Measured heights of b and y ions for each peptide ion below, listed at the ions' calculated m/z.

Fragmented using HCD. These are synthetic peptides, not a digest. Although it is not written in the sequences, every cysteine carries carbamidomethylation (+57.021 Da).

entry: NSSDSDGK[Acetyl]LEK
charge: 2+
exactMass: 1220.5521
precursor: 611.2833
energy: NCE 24
147.113   110 <y1>
202.082   670 <b2>
276.155   110 <y2>
289.114   60 <b3>
389.239   120 <y3>
404.141   100 <b4>
467.230   20 <y8++>
491.173   30 <b5>
510.746   70 <y9++>
554.262   190 <y10++>
559.345   20 <y4>
606.200   30 <b6>
616.366   220 <y5>
731.393   190 <y6>
818.425   380 <y7>
833.327   20 <b8>
933.452   570 <y8>
946.411   20 <b9>
1020.484   1000 <y9>
1075.454   30 <b10>
1107.516   90 <y10>

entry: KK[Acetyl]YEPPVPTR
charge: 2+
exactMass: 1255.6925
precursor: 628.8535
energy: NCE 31
175.119   40 <y1>
299.208   190 <b2>
333.700   30 <y6++>
373.219   140 <y3>
462.271   60 <b3>
564.806   20 <y9++>
569.341   70 <y5>
591.314   120 <b4>
666.393   1000 <y6>
795.436   180 <y7>
884.488   50 <b7>
958.499   650 <y8>
1128.605   270 <y9>

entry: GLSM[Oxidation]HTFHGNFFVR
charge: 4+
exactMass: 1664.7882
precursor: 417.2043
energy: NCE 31
171.113   190 <b2>
175.119   480 <y1>
274.187   510 <y2>
284.666   20 <y4++>
322.147   30 <b6++>
421.212   170 <y10+++>
421.256   470 <y3>
438.727   510 <y7++>
464.211   30 <b8++>
464.877   30 <b12+++>
470.224   70 <y11+++>
492.721   40 <b9++>
499.235   290 <y12+++>
512.262   90 <y8++>
549.743   100 <b10++>
562.785   290 <y9++>
568.324   390 <y4>
631.315   520 <y10++>
682.367   320 <y5>
739.389   1000 <y6>
876.448   230 <y7>
1023.516   220 <y8>
1124.564   90 <y9>

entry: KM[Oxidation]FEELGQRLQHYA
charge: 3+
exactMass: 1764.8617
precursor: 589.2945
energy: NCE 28
253.118   533 <y2>
390.177   200 <y3>
543.296   200 <y9++>
681.291   67 <b5>
688.853   600 <b11++>
745.873   400 <y12++>
757.383   1000 <b12++>
819.391   333 <y13++>

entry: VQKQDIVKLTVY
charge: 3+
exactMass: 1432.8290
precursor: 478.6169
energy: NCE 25
182.081   1000 <y1>
228.134   150 <b2>
281.150   50 <y2>
300.161   60 <b5++>
356.229   20 <b3>
356.703   40 <b6++>
470.285   40 <b8++>
484.288   30 <b4>
526.827   50 <b9++>
577.351   340 <b10++>
599.315   110 <b5>
603.858   120 <y10++>
623.376   80 <y5>
626.885   400 <b11++>
667.888   80 <y11++>
712.399   110 <b6>
722.445   130 <y6>
811.467   200 <b7>
835.529   10 <y7>
939.562   30 <b8>
1052.646   20 <b9>
1153.694   20 <b10>

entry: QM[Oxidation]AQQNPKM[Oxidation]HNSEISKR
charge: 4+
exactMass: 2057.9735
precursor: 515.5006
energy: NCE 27
175.119   72 <y1>
252.169   31 <y4++>
276.101   52 <b2>
347.138   62 <b3>
360.206   31 <y6++>
390.246   93 <y3>
417.227   103 <y7++>
447.533   52 <b11+++>
448.235   103 <y11+++>
476.543   10 <b12+++>
485.757   31 <y8++>
486.249   62 <y12+++>
503.330   155 <y4>
519.558   10 <b13+++>
528.935   196 <y13+++>
559.275   52 <y9++>
571.621   247 <y14+++>
595.300   1000 <y15+++>
613.774   31 <b10++>
623.322   21 <y10++>
632.373   103 <y5>
644.312   72 <y16+++>
671.848   113 <y11++>
719.405   165 <y6>
728.870   41 <y12++>
792.899   31 <y13++>
833.448   31 <y7>

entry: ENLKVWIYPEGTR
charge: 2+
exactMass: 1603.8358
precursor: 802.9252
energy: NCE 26
175.119   10 <y1>
244.093   200 <b2>
333.188   80 <y3>
357.177   140 <b3>
485.272   100 <b4>
559.283   230 <y5>
584.340   390 <b5>
624.840   160 <y10++>
681.382   90 <y11++>
722.347   350 <y6>
738.404   50 <y12++>
770.420   80 <b6>
835.431   290 <y7>
883.504   80 <b7>
1021.510   1000 <y8>
1046.567   60 <b8>
1120.579   520 <y9>
1248.674   80 <y10>

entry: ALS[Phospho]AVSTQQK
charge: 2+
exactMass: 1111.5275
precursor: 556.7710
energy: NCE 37
147.113   230 <y1>
185.128   240 <b2>
275.171   220 <y2>
345.693   20 <y6++>
352.127   80 <b3>
403.230   100 <y3>
504.278   240 <y4>
591.310   1000 <y5>
690.378   380 <y6>
761.415   150 <y7>
928.414   50 <y8>

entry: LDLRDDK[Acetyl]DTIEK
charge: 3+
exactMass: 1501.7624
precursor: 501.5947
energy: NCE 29
147.113   90 <y1>
229.118   80 <b2>
276.155   100 <y2>
388.213   10 <y6++>
389.239   30 <y3>
490.287   90 <y4>
507.249   20 <b8++>
557.772   20 <b9++>
581.291   70 <y9++>
605.314   90 <y5>
613.330   10 <b5>
637.833   660 <y10++>
695.346   1000 <y11++>
728.357   20 <b6>
775.420   20 <y6>
1005.474   10 <y8>
1114.537   40 <b9>

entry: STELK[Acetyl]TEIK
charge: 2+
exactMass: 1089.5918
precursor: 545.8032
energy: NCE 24
147.113   160 <y1>
189.087   490 <b2>
260.197   130 <y2>
318.130   250 <b3>
330.700   30 <y5++>
387.242   40 <y6++>
389.239   60 <y3>
431.214   100 <b4>
451.763   190 <y7++>
490.287   350 <y4>
502.287   180 <y8++>
601.319   70 <b5>
660.393   610 <y5>
702.367   20 <b6>
773.477   650 <y6>
831.409   40 <b7>
902.519   1000 <y7>
944.494   50 <b8>
1003.567   10 <y8>

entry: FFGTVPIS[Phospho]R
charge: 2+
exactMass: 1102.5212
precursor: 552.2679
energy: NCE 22
175.119   100 <y1>
295.144   660 <b2>
352.166   150 <b3>
453.213   240 <b4>
478.734   120 <y8++>
651.323   300 <y5>
752.370   130 <y6>
809.392   1000 <y7>
956.460   60 <y8>

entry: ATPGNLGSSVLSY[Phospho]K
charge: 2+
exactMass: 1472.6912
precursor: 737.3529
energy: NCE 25
173.092   20 <b2>
477.174   30 <y3>
590.259   10 <y4>
651.310   1000 <y12++>
701.834   20 <y13++>
776.359   10 <y6>
863.391   20 <y7>
920.412   90 <y8>
1033.497   30 <y9>
1147.539   10 <y10>
1204.561   20 <y11>
1301.614   50 <y12>

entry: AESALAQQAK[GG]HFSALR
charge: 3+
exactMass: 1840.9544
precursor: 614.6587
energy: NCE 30
175.119   100 <y1>
201.087   430 <b2>
288.119   120 <b3>
288.203   30 <y2>
359.156   70 <b4>
359.240   30 <y3>
365.703   40 <y6++>
446.272   100 <y4>
472.240   60 <b5>
486.772   70 <y7++>
522.291   90 <y8++>
586.320   110 <y9++>
593.341   150 <y5>
650.349   170 <y10++>
685.868   990 <y11++>
730.399   240 <y6>
742.410   540 <y12++>
777.929   260 <y13++>
821.445   1000 <y14++>
885.966   40 <y15++>
972.537   70 <y7>
1043.574   130 <y8>
1171.633   60 <y9>